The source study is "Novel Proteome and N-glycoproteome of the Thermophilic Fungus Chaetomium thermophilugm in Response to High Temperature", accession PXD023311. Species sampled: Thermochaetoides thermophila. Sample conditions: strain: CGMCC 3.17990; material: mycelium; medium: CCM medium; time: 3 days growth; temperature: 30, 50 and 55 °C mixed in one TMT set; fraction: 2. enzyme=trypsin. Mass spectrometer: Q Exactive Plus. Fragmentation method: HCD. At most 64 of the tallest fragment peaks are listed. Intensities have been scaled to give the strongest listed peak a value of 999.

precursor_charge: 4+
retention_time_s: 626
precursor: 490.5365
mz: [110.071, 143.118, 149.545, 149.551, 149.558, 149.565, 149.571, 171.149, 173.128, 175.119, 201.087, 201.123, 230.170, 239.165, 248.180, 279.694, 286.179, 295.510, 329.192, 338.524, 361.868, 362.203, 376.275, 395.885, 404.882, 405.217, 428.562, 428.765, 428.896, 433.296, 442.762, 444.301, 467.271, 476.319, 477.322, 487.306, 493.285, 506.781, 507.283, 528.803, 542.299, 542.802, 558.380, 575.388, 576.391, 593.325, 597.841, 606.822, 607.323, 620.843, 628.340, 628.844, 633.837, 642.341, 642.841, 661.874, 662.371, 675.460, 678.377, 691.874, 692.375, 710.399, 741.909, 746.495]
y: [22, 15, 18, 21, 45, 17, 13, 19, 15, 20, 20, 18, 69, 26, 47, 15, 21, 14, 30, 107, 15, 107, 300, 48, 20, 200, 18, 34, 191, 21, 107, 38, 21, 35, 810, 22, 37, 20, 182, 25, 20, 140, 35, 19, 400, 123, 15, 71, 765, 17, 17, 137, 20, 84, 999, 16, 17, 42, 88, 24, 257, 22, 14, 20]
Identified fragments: 376.275 (y1 +K[TMT6plex]), 477.322 (y2 +T), 239.165 (y2++), 576.391 (y3 +V), 675.460 (y4 +V), 746.495 (y5 +A), 442.762 (b3++ +[TMT6plex]-K[TMT6plex]C[Carbamidomethyl]H), 295.510 (b3+++), 507.283 (b4++ +E), 338.524 (b4+++), 542.802 (b5++ +A), 362.203 (b5+++), 607.323 (b6++ +E), 405.217 (b6+++), 642.841 (b7++ +A), 428.896 (b7+++), 692.375 (b8++ +V), 741.909 (b9++ +V), 558.380 (y3-H2O), 279.694 (y3-H2O++), 597.841 (y9-H2O++), 633.837 (b7-H2O++), 173.128 (VT-CO internal), 201.087 (EA internal), 201.123 (VT internal), 110.071 (H immonium), 230.170 (tag ion)
Peptide call: [TMT6plex]-K[TMT6plex]C[Carbamidomethyl]HEAEAVVTK[TMT6plex], 0.99
Theoretical neutral mass: 1958.1228 Da
Precursor error: -3.0 ppm
Bond coverage: 8 of 10
Source protein: E3 ubiquitin protein ligase (CTHT_0025710, G0S619)